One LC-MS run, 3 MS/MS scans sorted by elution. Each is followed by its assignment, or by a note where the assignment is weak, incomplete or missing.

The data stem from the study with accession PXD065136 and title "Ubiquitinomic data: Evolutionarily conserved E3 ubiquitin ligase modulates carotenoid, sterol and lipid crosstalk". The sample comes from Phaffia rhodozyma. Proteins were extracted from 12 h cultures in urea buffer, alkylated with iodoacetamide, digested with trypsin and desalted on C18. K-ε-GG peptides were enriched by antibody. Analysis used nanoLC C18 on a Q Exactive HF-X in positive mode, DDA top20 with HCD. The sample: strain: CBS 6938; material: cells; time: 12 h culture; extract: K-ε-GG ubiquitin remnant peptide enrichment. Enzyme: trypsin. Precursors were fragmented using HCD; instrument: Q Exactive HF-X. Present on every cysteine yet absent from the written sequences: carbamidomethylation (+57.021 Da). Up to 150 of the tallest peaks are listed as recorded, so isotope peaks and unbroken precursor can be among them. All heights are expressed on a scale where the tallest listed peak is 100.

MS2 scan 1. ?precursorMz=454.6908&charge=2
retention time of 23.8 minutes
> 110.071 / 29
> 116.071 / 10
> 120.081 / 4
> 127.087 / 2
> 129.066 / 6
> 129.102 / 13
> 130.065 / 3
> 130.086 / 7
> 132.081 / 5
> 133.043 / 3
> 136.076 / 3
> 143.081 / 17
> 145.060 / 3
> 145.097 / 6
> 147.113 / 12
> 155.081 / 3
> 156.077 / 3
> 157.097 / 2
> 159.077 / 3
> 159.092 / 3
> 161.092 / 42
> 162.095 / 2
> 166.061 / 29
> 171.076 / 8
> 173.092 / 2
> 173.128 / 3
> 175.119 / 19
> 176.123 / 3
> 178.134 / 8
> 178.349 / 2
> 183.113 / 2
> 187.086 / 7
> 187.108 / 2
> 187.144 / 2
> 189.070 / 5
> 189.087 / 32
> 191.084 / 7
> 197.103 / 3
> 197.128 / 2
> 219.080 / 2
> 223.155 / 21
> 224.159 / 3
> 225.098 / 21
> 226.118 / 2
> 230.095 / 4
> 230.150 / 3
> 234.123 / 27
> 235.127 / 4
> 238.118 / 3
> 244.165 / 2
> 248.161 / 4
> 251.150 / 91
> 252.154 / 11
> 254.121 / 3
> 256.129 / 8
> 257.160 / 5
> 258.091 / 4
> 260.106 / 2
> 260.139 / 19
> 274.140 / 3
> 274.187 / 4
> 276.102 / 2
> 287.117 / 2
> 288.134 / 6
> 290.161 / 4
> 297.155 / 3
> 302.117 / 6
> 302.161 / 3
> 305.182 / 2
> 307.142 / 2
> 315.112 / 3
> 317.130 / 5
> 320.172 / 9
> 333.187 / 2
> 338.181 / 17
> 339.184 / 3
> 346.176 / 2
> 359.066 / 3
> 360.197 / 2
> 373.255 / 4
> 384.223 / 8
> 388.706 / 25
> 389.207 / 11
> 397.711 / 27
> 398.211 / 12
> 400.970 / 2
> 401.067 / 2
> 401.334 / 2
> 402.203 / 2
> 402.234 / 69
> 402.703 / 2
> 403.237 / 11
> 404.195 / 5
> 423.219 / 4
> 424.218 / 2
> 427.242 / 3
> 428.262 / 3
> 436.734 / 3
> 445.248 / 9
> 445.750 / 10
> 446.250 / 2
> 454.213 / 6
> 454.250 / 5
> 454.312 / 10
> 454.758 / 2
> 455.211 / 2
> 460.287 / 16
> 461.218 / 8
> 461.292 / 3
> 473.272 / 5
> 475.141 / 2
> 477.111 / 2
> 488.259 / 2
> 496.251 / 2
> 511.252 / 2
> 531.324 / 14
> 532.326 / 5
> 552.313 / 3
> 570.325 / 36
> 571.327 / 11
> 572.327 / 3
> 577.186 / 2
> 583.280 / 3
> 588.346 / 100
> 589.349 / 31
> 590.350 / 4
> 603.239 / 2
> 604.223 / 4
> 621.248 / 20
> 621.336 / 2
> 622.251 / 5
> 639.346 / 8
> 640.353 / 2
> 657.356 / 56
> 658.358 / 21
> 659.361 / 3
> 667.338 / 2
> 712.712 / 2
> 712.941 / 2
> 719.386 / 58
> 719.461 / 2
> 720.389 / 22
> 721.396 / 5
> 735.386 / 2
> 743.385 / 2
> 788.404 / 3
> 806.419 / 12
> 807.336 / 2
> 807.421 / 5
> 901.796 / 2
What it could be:
* TWCGPCK: moderate, 65%
What each peak is:
129.102 y1-H2O
130.086 y1-NH3
133.043 imm C(cam)
147.113 y1
159.092 imm W
260.139 a2
288.134 b2
307.142 y2
404.195 y3
461.218 y4
604.223 y5-NH3
621.248 y5
622.251 y5 iso1

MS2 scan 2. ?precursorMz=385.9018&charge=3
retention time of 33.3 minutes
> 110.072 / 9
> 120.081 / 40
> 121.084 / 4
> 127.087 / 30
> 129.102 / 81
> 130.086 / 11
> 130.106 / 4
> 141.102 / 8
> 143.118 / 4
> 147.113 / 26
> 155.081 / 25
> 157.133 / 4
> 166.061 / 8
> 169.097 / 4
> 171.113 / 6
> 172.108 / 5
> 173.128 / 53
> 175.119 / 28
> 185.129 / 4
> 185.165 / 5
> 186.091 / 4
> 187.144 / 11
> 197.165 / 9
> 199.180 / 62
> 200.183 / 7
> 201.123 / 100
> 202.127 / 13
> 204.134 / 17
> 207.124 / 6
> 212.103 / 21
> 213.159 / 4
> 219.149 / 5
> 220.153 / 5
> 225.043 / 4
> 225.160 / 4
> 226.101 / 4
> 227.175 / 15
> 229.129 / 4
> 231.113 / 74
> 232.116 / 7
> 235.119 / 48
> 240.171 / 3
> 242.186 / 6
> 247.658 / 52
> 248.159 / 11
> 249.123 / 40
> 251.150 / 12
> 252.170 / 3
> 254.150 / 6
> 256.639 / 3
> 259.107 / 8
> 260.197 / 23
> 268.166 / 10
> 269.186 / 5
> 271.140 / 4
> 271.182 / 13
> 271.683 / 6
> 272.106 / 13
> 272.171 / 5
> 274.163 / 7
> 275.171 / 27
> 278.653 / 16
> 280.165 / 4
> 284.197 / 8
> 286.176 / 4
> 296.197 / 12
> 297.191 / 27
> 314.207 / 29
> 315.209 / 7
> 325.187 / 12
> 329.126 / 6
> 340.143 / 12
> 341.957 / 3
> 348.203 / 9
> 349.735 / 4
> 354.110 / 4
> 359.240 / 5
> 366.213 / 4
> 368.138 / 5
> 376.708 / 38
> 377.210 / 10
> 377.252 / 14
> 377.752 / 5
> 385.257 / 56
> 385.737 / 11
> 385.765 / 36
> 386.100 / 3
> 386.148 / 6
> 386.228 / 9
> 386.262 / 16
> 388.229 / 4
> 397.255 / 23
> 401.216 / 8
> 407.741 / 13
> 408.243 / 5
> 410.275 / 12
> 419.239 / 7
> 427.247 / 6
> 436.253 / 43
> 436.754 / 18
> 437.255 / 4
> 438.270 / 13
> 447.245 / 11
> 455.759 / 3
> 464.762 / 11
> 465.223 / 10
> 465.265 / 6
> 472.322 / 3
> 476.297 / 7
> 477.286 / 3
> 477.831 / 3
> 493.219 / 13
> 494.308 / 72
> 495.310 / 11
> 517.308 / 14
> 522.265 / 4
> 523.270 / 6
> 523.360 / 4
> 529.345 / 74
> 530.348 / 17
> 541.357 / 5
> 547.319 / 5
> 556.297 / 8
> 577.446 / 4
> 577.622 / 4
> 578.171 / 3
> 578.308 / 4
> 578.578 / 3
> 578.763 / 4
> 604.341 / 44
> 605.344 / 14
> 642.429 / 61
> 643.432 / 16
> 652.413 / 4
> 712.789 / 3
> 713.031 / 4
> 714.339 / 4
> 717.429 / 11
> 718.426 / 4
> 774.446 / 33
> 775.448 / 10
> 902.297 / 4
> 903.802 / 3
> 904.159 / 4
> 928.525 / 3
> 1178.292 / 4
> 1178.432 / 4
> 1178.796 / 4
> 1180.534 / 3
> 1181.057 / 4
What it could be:
* LLGPGLSK[GG]AGK via the M+1 peak: very strong, 99%
What each peak is:
129.102 y1-H2O
130.086 y1-NH3
130.106 y1-H2O iso1
147.113 y1
199.180 a2
200.183 a2 iso1
204.134 y2
227.175 b2
275.171 y3
284.197 b3
410.275 a5
427.247 y8-H2O++
436.253 y8++
436.754 y8++ iso1
437.255 y8++ iso2
438.270 b5
455.759 y9-H2O++
464.762 y9++
465.265 y9++ iso1
517.308 y4
604.341 y5
605.344 y5 iso1
717.429 y6
718.426 y6 iso1
774.446 y7
775.448 y7 iso1
928.525 y9

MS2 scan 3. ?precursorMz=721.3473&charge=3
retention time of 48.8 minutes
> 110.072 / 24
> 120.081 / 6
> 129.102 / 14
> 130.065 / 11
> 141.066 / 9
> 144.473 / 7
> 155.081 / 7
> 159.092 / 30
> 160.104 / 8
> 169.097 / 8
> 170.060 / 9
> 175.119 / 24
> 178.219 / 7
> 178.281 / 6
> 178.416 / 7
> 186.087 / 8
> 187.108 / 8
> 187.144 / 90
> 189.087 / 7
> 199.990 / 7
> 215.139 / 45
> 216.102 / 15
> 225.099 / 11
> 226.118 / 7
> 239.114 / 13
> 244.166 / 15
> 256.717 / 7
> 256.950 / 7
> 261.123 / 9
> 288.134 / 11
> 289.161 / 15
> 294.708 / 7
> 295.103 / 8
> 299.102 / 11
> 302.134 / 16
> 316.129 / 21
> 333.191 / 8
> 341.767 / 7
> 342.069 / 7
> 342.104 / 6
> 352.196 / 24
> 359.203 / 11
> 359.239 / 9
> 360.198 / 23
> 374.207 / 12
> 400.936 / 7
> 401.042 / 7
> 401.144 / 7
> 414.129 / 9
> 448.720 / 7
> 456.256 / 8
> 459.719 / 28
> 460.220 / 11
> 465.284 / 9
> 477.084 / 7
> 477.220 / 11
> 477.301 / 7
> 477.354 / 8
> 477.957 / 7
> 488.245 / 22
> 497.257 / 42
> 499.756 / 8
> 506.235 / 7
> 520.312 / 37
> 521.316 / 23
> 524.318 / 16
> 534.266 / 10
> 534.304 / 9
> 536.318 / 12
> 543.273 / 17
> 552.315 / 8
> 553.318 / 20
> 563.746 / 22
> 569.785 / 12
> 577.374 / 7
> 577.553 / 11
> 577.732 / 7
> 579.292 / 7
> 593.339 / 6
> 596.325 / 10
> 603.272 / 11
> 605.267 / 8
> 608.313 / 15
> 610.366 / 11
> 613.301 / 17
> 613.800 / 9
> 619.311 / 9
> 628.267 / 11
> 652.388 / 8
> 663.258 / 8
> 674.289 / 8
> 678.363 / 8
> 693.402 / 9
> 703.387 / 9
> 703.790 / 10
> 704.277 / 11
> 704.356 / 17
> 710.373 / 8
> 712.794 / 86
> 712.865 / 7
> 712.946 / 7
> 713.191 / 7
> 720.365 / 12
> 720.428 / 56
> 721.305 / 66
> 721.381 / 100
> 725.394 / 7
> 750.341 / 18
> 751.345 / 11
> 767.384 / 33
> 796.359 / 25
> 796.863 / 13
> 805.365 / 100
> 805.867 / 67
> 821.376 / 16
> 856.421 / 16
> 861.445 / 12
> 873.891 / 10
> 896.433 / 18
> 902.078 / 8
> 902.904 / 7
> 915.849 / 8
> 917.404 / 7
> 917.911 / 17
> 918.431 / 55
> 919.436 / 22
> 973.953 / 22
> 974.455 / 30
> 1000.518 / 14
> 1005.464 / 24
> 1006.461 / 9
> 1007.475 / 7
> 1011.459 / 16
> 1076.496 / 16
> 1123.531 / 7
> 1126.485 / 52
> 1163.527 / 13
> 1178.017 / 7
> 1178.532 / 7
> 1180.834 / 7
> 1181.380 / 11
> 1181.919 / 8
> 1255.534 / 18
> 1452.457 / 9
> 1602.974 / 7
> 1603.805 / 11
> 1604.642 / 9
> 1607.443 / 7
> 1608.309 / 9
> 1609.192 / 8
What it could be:
* TILSHPPDHSASPAFDESPR via the M+1 peak: very strong, 99%
What each peak is:
110.072 imm H
120.081 imm F
175.119 y1
187.144 a2
215.139 b2
359.203 y3
459.719 y8++
460.220 y8++ iso1
488.245 y4
499.756 b9++
524.318 a5
534.266 b10-H2O++
534.304 b5-H2O
543.273 b10++
552.315 b5
553.318 b5 iso1
569.785 b11-H2O++
603.272 y5
605.267 internal PPDHSA
613.301 b12-H2O++
613.800 b12-H2O++ iso1
750.341 y6
751.345 y6 iso1
796.359 y15-H2O++
796.863 y15-H2O++ iso1
805.365 y15++
805.867 y15++ iso1
821.376 y7
861.445 b8
873.891 y16++
917.404 y17++
917.911 y17++ iso1
918.431 y8
919.436 y8 iso1
973.953 y18++
974.455 y18++ iso1
1005.464 y9
1006.461 y9 iso1
1076.496 y10
1163.527 y11